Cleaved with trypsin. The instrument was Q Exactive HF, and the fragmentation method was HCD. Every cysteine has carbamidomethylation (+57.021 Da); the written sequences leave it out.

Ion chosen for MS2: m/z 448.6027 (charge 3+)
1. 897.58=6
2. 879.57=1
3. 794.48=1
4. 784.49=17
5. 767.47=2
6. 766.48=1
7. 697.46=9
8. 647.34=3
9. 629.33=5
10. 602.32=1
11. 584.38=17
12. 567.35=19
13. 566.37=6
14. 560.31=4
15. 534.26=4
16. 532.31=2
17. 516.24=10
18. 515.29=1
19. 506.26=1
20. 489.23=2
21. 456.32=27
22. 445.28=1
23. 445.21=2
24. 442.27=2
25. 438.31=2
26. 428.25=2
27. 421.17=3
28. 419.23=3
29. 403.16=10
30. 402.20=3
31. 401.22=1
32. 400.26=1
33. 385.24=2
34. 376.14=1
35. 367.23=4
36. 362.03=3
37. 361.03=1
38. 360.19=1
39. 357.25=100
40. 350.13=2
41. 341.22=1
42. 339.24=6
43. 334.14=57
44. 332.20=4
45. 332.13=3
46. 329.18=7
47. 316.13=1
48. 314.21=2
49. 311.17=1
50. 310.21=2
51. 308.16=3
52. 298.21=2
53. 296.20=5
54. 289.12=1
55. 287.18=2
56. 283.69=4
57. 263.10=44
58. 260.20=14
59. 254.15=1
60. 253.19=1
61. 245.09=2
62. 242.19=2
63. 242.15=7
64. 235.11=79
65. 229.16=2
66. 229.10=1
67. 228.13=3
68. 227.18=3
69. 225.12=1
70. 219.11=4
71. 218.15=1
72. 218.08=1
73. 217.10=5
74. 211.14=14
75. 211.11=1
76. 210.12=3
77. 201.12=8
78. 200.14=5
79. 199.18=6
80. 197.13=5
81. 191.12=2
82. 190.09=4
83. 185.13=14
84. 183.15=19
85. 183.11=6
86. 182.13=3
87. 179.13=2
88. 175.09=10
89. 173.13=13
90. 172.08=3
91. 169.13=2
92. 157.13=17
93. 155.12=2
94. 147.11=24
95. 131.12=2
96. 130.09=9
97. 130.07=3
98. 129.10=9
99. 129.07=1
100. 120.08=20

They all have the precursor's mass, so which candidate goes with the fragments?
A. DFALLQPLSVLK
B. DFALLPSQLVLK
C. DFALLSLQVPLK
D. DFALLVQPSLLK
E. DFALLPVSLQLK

DFALLSLQVPLK, candidate C. How many b and y ions match? 7 for A, 7 for B, 13 for C, 7 for D and 7 for E.

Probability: 99%
Matched peaks:
- immonium F, 120.08
- y1-H2O, 129.10
- y1-NH3, 130.09
- y1, 147.11
- internal AL-CO, 157.13
- internal VP-CO, 169.13
- internal LS-CO, 173.13
- y3++, 179.13
- internal LS-H2O, 183.11
- internal PL-CO, 183.15
- internal AL, 185.13
- internal FA-CO, 191.12
- internal VP, 197.13
- internal LL-CO, 199.18
- internal QV-CO, 200.14
- internal LS, 201.12
- internal PL, 211.14
- internal FA, 219.11
- internal LL, 227.18
- internal QV, 228.13
- a2, 235.11
- internal LQ, 242.15
- y2-H2O, 242.19
- b2-H2O, 245.09
- y2, 260.20
- b2, 263.10
- internal LLS-H2O, 296.20
- internal ALL, 298.21
- internal VPL, 310.21
- internal SLQ-H2O, 311.17
- internal LLS, 314.21
- b3-H2O, 316.13
- internal SLQ, 329.18
- internal FAL, 332.20
- b3, 334.14
- y3-H2O, 339.24
- internal LQV, 341.22
- y3, 357.25
- internal ALLS, 385.24
- internal SLQV, 428.25
- internal LSLQ, 442.27
- internal FALL, 445.28
- y4, 456.32
- a5, 532.31
- b5, 560.31
- y5-NH3, 567.35
- y5, 584.38
- b6-H2O, 629.33
- b6, 647.34
- y6, 697.46
- y7-H2O, 766.48
- y7-NH3, 767.47
- y7, 784.49
- y8-H2O, 879.57
- y8, 897.58